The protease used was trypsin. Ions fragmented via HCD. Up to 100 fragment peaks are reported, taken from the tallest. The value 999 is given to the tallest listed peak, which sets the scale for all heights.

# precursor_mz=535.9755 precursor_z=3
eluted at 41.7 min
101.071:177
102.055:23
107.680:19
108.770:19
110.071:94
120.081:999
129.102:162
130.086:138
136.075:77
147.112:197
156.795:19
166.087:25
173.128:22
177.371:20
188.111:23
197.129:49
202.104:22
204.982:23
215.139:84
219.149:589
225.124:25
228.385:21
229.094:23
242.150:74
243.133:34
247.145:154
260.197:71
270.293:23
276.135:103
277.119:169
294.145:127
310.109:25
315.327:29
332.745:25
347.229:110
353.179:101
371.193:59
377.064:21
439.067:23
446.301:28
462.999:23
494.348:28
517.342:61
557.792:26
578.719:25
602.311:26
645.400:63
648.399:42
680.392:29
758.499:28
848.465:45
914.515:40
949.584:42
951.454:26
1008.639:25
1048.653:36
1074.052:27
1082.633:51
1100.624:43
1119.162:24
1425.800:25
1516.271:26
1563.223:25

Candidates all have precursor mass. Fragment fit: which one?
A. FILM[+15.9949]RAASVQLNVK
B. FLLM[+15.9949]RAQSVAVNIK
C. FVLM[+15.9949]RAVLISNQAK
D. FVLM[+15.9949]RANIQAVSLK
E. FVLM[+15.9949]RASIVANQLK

Best fit: D

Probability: 0.99
Marked peaks:
147.112: y1 +K
260.197: y2 +L
347.229: y3 +S
446.301: y4 +V
517.342: y5 +A
645.400: y6 +Q
680.392: y12^2
247.145: b2 +FV
129.102: y1-H2O
130.086: y1-NH3
215.139: y4-NH3^2
1082.633: y10-NH3
648.399: y12-CH4SO^2
219.149: a2
242.150: int(IQ)
101.071: imm(Q)
120.081: imm(F)